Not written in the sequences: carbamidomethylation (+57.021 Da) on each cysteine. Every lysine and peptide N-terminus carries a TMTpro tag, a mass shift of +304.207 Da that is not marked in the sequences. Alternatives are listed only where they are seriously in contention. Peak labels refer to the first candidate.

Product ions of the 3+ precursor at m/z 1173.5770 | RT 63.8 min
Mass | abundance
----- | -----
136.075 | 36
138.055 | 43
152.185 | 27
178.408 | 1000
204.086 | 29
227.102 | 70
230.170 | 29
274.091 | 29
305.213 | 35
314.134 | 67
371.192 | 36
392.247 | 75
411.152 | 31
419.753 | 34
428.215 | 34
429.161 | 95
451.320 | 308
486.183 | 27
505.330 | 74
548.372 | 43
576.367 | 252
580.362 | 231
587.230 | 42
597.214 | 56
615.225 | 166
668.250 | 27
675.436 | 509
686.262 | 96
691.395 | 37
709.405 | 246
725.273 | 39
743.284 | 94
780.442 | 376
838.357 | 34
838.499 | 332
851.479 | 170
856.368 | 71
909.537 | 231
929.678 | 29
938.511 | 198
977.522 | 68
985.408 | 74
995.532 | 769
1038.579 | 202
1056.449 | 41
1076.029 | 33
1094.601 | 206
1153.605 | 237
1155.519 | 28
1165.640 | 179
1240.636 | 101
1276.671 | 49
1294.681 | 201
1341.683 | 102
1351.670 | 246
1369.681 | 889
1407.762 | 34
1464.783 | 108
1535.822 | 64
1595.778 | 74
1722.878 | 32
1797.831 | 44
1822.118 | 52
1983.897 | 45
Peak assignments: 451.320 y1 +K, 580.362 y2 +E, 709.405 y3 +E, 780.442 y4 +A, 851.479 y5 +A, 938.511 y6 +S, 995.532 y7 +G, 1094.601 y8 +V, 1165.640 y9 +A, 1294.681 y10 +E, 1407.762 y11 +I, 1464.783 y12 +G, 1535.822 y13 +A, 392.247 b1 +S, 505.330 b2 +L, 576.367 b3 +A, 675.436 b4 +V, 838.499 b5 +Y, 909.537 b6 +A, 1038.579 b7 +E, 1153.605 b8 +D, 1240.636 b9 +S, 1369.681 b10 +E, 1595.778 b12 +PE, 1797.831 b14 +SD, 1983.897 b16 +GE, 691.395 y3-H2O, 977.522 y7-H2O, 1276.671 y10-H2O, 1351.670 b10-H2O, 548.372 a3, 1341.683 a10, 227.102 int(EP), 314.134 int(SEP), 371.192 int(EAGI), 429.161 int(DSEP), 486.183 int(PESDG), 615.225 int(PESDGE), 136.075 immonium Y, 305.213 tag ion
Possible identities:
* SLAVYAEDSEPESDGEAGIEAVGSAAEEK (99%)
Modifications: only the fixed ones
Formula: C137[13C]14H238N32[15N]4O59
Error: +0.3 ppm
Intensity explained: 78%
From protein: SAP30-binding protein (SAP30BP, Q9UHR5)
Taxon: Homo sapiens
Precursor neutral mass: 3517.709 Da
Termini: one end was not made by the enzyme

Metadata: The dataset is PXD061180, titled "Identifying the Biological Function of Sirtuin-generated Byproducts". Sample source (organism): Homo sapiens. Experimental condition: strain: HCT116; material: cell lysate; extract: soluble fraction after 48-58 °C heat gradient; multiplexed treatments: water control, O-acetyl-ADP-ribose, ADP-ribose, nicotinamide, NAD, AMP (1 mM each). Enzyme: trypsin. Instrument and fragmentation method: Orbitrap Fusion Lumos, HCD.